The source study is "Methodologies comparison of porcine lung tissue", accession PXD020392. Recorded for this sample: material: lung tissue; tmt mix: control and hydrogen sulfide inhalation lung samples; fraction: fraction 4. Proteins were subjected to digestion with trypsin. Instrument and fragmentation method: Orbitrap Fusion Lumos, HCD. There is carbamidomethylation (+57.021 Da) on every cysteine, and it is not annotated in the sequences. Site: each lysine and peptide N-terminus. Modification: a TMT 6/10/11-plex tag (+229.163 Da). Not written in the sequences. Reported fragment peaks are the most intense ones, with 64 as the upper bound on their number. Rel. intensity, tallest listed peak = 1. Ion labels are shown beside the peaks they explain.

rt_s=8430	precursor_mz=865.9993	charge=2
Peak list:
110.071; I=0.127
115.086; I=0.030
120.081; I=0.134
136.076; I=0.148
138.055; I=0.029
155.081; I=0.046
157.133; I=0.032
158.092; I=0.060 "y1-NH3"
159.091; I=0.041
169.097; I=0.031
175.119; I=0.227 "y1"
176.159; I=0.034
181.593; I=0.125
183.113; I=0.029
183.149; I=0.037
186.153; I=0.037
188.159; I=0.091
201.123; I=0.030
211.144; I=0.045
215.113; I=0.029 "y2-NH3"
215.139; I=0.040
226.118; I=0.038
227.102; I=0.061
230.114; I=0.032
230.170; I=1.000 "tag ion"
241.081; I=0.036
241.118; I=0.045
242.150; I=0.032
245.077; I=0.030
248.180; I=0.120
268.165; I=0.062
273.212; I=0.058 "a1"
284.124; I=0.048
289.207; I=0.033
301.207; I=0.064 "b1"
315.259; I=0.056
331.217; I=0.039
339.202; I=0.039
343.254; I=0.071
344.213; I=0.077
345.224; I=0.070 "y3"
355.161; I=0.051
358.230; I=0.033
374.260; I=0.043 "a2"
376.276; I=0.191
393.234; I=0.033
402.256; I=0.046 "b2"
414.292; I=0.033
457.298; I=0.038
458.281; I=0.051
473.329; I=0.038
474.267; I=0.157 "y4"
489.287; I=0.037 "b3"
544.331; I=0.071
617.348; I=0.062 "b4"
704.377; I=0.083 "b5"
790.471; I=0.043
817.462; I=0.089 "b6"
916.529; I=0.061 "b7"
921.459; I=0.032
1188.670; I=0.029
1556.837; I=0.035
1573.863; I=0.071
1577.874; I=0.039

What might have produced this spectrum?
1. ATSQSLVILDELGR - confident